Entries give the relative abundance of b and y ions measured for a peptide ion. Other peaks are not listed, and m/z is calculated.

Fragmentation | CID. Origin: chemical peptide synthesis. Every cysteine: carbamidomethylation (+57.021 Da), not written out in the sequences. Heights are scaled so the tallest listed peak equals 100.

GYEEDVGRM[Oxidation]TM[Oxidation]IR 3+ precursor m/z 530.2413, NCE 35
175.12 2 y1
218.12 1 y3^2
221.09 12 b2
288.20 1 y2
342.16 1 y5^2
350.13 3 b3
420.21 3 y6^2
435.24 2 y3
448.73 11 y7^2
453.70 8 b8^2
479.18 3 b4
498.26 19 y8^2
536.29 1 y4
555.77 11 y9^2
594.20 3 b5
620.29 33 y10^2
651.26 1 b11^2
683.32 6 y5
684.82 100 y11^2
693.27 4 b6
707.80 1 b12^2
750.29 1 b7
766.35 1 y12^2
839.42 1 y6
896.44 1 y7
906.40 1 b8
995.51 1 y8

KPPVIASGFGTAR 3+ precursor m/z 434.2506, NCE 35
162.11 1 b3^2
174.11 1 y3^2
175.12 4 y1
211.64 3 b4^2
226.15 3 b2
246.16 8 y2
268.18 3 b5^2
276.15 30 y5^2
303.70 8 b6^2
304.66 12 y6^2
323.21 2 b3
347.20 41 y3
347.22 41 b7^2
348.18 30 y7^2
375.73 25 b8^2
383.70 12 y8^2
404.23 100 y4
422.28 61 b4
440.24 12 y9^2
449.26 65 b9^2
477.77 21 b10^2
489.77 5 y10^2
528.30 9 b11^2
535.36 17 b5
538.30 4 y11^2
551.29 49 y5
606.40 26 b6
608.32 26 y6
693.43 11 b7
695.35 14 y7
750.45 17 b8
766.38 4 y8
879.47 1 y9
897.52 1 b9

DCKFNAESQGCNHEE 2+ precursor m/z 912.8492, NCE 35
276.06 2 b2
277.10 1 y2
404.16 2 b3
414.16 3 y3
433.18 1 b7^2
437.16 1 y7^2
528.20 3 y4
545.20 1 y9^2
551.23 7 b4
569.24 1 b10^2
637.74 1 y11^2
649.25 1 b11^2
665.27 4 b5
688.24 3 y5
711.27 1 y12^2
736.31 5 b6
745.26 20 y6
774.80 7 b13^2
775.32 21 y13^2
839.32 24 b14^2
855.34 100 y14^2
865.35 9 b7
873.32 4 y7
952.38 2 b8
960.35 31 y8
1080.44 6 b9
1089.39 15 y9
1137.46 2 b10
1160.43 15 y10
1274.47 20 y11
1297.49 2 b11
1411.54 4 b12
1421.54 17 y12
1548.60 1 b13
1549.63 1 y13

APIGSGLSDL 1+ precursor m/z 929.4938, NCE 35
282.18 1 b3
334.16 2 y3
339.20 2 b4
426.23 7 b5
447.24 3 y4
483.26 9 b6
504.27 3 y5
591.30 7 y6
596.34 28 b7
648.32 36 y7
683.37 18 b8
761.40 16 y8
798.40 100 b9
858.46 18 y9

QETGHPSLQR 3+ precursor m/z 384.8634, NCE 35
175.12 1 y1
208.63 1 y3^2
252.15 1 y4^2
258.11 2 b2
277.12 2 b5^2
300.68 41 y5^2
303.18 2 y2
325.65 1 b6^2
359.16 2 b3
369.16 7 b7^2
369.21 7 y6^2
397.72 65 y7^2
416.18 3 b4
416.26 3 y3
448.24 100 y8^2
503.29 3 y4
512.76 4 y9^2
553.24 6 b5
600.35 10 y5
794.43 1 y7

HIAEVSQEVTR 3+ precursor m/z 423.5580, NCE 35
126.08 1 b2^2
138.59 1 y2^2
175.12 11 y1
188.12 1 y3^2
226.12 2 b4^2
251.15 2 b2
252.64 6 y4^2
276.17 40 y2
316.67 52 y5^2
319.17 50 b6^2
322.19 4 b3
360.19 42 y6^2
375.24 82 y3
383.20 21 b7^2
409.72 4 y7^2
447.72 57 b8^2
451.23 23 b4
474.24 1 y8^2
497.25 29 b9^2
504.28 100 y4
509.76 1 y9^2
547.78 17 b10^2
550.30 94 b5
566.30 1 y10^2
632.34 32 y5
637.33 33 b6
719.37 5 y6
765.39 10 b7
818.44 1 y7
894.43 4 b8
993.50 1 b9

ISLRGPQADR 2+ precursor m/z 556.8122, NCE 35
175.12 31 y1
201.12 2 b2
264.17 1 b5^2
290.15 2 y2
293.65 1 y5^2
314.21 1 b3
322.16 2 y6^2
361.18 4 y3
376.72 2 b7^2
400.21 3 y7^2
412.24 2 b8^2
456.75 5 y8^2
469.76 2 b9^2
470.31 25 b4
489.24 4 y4
500.27 8 y9^2
527.33 11 b5
586.29 8 y5
624.38 1 b6
643.32 45 y6
752.44 11 b7
799.42 1 y7
823.48 6 b8
938.51 100 b9

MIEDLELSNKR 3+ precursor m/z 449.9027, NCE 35
152.11 1 y2^2
175.12 1 y1
209.13 1 y3^2
245.13 6 b2
252.65 1 y4^2
303.21 1 y2
309.19 2 y5^2
373.71 1 y6^2
374.17 1 b3
417.26 1 y3
430.25 3 y7^2
487.77 6 y8^2
489.20 1 b4
504.29 1 y4
552.29 100 y9^2
587.29 1 b10^2
602.29 1 b5
608.83 29 y10^2
617.37 1 y5
731.33 1 b6
746.42 1 y6
844.41 1 b7
859.50 1 y7
974.53 1 y8

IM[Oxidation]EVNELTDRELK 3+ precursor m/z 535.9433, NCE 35
195.12 1 y3^2
260.20 8 y2
261.13 6 b2
273.17 3 y4^2
330.69 1 y5^2
381.21 1 y6^2
389.24 1 y3
390.17 3 b3
437.75 4 y7^2
489.24 1 b4
502.27 1 y8^2
545.34 2 y4
559.30 5 y9^2
603.28 1 b5
608.83 13 y10^2
609.30 13 b10^2
660.37 2 y5
673.35 100 y11^2
673.82 100 b11^2
730.36 2 b12^2
732.32 2 b6
746.87 49 y12^2
761.42 3 y6
845.41 1 b7
874.50 1 y7
946.46 1 b8
1003.54 1 y8
1061.48 1 b9
1117.58 1 y9
1216.65 1 y10
1217.58 1 b10
1346.63 1 b11